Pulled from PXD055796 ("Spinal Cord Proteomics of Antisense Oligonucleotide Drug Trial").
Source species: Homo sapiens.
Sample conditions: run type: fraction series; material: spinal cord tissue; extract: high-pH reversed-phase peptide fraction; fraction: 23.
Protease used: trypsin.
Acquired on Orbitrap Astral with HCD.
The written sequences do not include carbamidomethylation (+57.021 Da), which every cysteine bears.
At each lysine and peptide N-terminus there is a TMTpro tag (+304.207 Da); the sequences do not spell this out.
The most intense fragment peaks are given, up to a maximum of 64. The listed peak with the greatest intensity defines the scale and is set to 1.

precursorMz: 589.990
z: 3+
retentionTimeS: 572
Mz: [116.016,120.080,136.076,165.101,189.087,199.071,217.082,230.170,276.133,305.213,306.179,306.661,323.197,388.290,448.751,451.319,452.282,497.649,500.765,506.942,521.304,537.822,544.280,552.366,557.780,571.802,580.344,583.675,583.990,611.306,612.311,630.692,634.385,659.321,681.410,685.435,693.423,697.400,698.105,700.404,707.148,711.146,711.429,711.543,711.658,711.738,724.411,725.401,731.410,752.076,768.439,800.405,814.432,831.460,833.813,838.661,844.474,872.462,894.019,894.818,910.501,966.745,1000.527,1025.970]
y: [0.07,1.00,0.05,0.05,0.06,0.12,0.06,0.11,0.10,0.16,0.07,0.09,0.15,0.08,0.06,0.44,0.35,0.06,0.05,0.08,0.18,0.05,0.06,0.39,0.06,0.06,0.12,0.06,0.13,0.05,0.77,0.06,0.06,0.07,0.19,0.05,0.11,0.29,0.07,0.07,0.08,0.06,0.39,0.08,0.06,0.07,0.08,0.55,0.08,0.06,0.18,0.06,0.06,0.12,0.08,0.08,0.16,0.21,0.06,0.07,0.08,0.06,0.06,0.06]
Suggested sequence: FCLFQSETK
Confidence in the match: high
Modified residues: only the fixed ones
Theoretical neutral mass: 1766.9522 Da
Share of listed intensity explained: 59%
Bonds covered: 8 of 8
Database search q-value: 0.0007
Organism: Homo sapiens
Neutral mass: 1766.948 Da
Order not fixed by the main ion series: none
Identified fragments:
120.08,Imm-F
189.09,SE-CO internal
199.07,SE-H2O internal
217.08,SE internal
276.13,FQ internal
305.21,intact tag
448.75,y5++
451.32,y1
452.28,b1
552.37,y2
583.99,prec-H2O+++
612.31,b2
681.41,y3
697.40,a3
725.40,b3
768.44,y4
844.47,a4
872.46,b4
1000.53,b5